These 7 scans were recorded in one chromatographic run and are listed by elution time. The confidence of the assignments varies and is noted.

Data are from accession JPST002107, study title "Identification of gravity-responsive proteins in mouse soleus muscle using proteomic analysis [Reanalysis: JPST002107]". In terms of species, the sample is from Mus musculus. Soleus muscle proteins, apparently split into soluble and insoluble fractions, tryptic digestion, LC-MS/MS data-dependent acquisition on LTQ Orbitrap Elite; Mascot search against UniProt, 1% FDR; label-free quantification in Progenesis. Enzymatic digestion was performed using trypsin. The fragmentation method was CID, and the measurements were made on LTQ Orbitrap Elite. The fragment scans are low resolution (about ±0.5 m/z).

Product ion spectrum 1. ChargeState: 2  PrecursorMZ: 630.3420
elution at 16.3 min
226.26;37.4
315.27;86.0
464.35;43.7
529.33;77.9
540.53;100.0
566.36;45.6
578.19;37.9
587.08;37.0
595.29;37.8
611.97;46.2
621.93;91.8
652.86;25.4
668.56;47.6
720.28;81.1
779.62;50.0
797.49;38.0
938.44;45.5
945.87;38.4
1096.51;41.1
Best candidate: SN[Deamidated]NFQKPKPAK (good, 85%) or SNNFQ[Deamidated]KPKPAK (speculative, 10%)
Modifications: deamidation on N2; Matched intensity: 47%
Explained peaks (top candidate): 315.27 y3, 540.53 y5, 668.56 y6, 529.33 y9++, 587.08 y10++, 464.35 b4, 720.28 b6

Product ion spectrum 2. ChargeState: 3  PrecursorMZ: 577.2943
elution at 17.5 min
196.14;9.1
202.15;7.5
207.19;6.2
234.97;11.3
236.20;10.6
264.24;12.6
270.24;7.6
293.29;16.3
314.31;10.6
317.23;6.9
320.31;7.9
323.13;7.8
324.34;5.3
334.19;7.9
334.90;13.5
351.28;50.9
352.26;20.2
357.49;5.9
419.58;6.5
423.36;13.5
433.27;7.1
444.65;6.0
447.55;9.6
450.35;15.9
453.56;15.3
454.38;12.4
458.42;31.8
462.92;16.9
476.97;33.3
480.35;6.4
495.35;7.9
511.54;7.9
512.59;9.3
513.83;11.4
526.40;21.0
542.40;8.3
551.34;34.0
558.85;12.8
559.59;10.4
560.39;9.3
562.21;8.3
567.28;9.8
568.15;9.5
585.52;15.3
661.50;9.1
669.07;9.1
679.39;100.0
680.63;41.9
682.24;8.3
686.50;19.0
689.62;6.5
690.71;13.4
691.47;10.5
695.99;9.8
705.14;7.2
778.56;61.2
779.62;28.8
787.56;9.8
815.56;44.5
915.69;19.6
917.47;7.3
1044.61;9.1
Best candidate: [Carbamidomethyl]-RHPHTEHVQQTFR (tentative, 60%) or RH[Carbamidomethyl]PHTEHVQQTFR (speculative, 10%)
Explained peaks (top candidate): 423.36 y3, 551.34 y4, 679.39 y5, 915.69 y7, 458.42 y7++, 1044.61 y8, 690.71 y11++, 351.28 b2, 585.52 b4, 293.29 b4++, 686.50 b5, 815.56 b6, 476.97 b7++, 526.40 b8++, 705.14 b11++, 661.50 y5-H2O, 334.19 b2-NH3, 695.99 b11-H2O++, 778.56 y6 or b12++

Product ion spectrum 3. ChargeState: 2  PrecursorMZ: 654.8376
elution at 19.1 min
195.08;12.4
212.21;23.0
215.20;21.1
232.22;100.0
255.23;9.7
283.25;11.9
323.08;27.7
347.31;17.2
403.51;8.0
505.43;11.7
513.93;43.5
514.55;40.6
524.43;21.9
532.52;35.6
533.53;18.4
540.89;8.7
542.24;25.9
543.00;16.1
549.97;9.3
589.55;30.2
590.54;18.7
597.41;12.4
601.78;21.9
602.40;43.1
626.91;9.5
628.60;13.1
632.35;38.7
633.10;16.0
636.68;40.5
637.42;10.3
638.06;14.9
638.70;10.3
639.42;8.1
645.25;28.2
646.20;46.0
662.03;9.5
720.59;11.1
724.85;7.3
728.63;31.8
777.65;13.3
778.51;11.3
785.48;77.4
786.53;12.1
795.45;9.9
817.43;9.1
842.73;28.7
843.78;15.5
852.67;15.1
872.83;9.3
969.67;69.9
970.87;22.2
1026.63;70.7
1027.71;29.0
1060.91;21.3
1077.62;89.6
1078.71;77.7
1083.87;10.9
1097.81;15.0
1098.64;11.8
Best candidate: [Carbamidomethyl]-GPAGPSGPVGKDGR (fair, 80%)
Explained peaks: 232.22 y2, 347.31 y3, 532.52 y5, 728.63 y7, 785.48 y8, 969.67 y10, 1026.63 y11, 513.93 y11++, 1097.81 y12, 212.21 b2, 283.25 b3, 524.43 b6, 1077.62 b12, 215.20 y2-NH3, 255.23 a3, 646.20 precursor-H2O++, 786.53 y8 isotope, 970.87 y10 isotope, 1027.71 y11 isotope, 1078.71 b12 isotope, 1098.64 y12 isotope

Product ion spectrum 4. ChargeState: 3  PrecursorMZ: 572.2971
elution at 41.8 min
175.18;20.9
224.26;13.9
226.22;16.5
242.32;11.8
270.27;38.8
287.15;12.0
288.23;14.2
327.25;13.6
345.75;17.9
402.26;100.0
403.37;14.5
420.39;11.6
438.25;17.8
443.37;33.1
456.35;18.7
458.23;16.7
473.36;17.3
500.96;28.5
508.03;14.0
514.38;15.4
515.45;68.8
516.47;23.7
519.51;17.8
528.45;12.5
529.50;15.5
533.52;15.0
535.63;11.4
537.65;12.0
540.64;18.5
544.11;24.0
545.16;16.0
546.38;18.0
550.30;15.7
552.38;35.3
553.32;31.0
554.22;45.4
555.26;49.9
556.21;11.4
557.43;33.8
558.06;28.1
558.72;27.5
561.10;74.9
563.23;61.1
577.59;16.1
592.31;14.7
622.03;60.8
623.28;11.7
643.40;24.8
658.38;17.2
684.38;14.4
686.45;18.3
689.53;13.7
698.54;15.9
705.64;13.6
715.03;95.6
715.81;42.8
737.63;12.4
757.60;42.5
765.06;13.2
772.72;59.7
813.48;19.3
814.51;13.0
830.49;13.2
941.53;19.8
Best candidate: [Carbamyl]-KDGEEIDKNQINIR (tentative, 45%) or K[Carbamyl]DGEEIDKNQINIR (tentative, 45%)
Protein: Myosin-binding protein C, slow-type (Mybpc1, A0A571BEN1); Residues: 844-857
Explained peaks (top candidate): 175.18 y1, 288.23 y2, 402.26 y3, 515.45 y4, 643.40 y5, 757.60 y6, 443.37 y7++, 500.96 y8++, 557.43 y9++, 622.03 y10++, 686.45 y11++, 458.23 y11+++, 772.72 y13++, 287.15 b2, 473.36 b4, 830.49 b7, 270.27 y2-H2O, 327.25 b3-NH3, 403.37 y3 isotope, 516.47 y4 isotope

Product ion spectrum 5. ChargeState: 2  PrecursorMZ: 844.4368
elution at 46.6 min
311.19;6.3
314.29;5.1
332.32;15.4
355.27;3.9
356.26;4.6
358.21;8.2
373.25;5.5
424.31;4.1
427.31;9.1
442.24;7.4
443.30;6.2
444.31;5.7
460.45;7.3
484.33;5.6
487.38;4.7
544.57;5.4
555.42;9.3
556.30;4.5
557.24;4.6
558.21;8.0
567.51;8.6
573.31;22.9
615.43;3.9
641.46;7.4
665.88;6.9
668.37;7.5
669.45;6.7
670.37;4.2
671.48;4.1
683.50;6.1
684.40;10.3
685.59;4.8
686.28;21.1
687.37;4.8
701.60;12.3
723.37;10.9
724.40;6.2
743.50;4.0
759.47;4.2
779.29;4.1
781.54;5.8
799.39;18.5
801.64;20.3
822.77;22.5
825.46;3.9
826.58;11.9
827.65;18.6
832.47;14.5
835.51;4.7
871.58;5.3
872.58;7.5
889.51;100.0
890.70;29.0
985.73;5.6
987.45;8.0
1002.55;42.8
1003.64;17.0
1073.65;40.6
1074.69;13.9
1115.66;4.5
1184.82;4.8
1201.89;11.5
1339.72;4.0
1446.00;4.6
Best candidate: IEDEQALGMQLQK[Carbamidomethyl]K (fair, 70%) or IEDEQALGMQLQKK[Carbamidomethyl] (speculative, 5%)
Explained peaks (top candidate): 332.32 y2, 573.31 y4, 701.60 y5, 832.47 y6, 889.51 y7, 1002.55 y8, 1073.65 y9, 665.88 y11++, 723.37 y12++, 358.21 b3, 686.28 b6, 799.39 b7, 987.45 b9, 1115.66 b10, 314.29 y2-H2O, 442.24 y3-H2O, 555.42 y4-H2O, 683.50 y5-H2O, 684.40 y5-NH3, 871.58 y7-H2O, 668.37 b6-H2O, 1339.72 b12-NH3, 835.51 precursor-H2O++, 685.59 y5-NH3 isotope, 687.37 b6 isotope, 890.70 y7 isotope, 1003.64 y8 isotope, 1074.69 y9 isotope

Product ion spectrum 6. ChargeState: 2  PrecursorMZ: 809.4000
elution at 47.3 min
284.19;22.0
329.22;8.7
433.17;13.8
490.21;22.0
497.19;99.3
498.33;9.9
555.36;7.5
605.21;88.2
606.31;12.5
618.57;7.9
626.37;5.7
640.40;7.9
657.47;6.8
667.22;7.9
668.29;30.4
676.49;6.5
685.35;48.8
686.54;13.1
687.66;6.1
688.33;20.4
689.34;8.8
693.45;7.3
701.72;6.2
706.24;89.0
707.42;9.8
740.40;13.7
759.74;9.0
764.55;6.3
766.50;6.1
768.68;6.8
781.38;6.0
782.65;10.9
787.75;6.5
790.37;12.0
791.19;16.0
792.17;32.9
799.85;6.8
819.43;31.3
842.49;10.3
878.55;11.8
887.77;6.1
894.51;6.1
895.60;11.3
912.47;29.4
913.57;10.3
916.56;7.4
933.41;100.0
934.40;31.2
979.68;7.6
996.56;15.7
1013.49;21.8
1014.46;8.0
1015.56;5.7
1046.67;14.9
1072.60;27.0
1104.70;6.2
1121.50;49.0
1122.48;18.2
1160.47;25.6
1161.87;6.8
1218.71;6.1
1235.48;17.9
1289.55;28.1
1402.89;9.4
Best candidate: SQIENINLTN[Deamidated]GNSGR (firm, 98%)
Modifications: deamidation on N10; Matched intensity: 59%; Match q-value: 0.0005; Protein: Leiomodin-2 (Lmod2, Q3UHZ5); Residues: 172-186
Explained peaks: 433.17 y4, 490.21 y5, 605.21 y6, 706.24 y7, 819.43 y8, 933.41 y9, 1046.67 y10, 1160.47 y11, 1289.55 y12, 701.72 y13++, 329.22 b3, 685.35 b6, 912.47 b8, 1013.49 b9, 688.33 y7-H2O, 555.36 b5-NH3, 667.22 b6-H2O, 668.29 b6-NH3, 781.38 b7-H2O, 894.51 b8-H2O, 996.56 b9-NH3, 657.47 a6, 606.31 y6 isotope, 686.54 b6 isotope, 689.34 y7-H2O isotope, 707.42 y7 isotope, 913.57 b8 isotope, 934.40 y9 isotope, 1014.46 b9 isotope

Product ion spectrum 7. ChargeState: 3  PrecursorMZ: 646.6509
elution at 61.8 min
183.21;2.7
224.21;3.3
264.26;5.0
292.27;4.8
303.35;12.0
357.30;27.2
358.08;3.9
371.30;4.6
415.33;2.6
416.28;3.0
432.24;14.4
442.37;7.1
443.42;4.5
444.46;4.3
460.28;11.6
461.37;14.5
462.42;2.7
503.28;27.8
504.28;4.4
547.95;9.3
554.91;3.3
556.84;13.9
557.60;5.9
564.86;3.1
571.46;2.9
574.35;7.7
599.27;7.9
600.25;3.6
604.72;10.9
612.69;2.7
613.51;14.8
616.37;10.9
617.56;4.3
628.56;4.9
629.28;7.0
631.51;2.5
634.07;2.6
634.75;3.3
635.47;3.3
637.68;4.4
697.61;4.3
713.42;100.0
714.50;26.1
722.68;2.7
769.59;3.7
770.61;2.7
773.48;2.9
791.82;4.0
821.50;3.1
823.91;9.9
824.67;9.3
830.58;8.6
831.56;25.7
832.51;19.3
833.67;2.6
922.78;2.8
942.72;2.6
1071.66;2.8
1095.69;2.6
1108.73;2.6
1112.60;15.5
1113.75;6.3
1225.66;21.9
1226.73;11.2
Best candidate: [Carbamidomethyl]-AYTGREFDDLPLAEQR (fair, 75%)
Explained peaks: 303.35 y2, 432.24 y3, 503.28 y4, 616.37 y5, 713.42 y6, 357.30 y6++, 773.48 y13++, 823.91 y14++, 292.27 b2, 1112.60 b9, 556.84 b9++, 1225.66 b10, 613.51 b10++, 547.95 b9-H2O++, 264.26 a2, 504.28 y4 isotope, 617.56 y5 isotope, 714.50 y6 isotope, 1113.75 b9 isotope, 1226.73 b10 isotope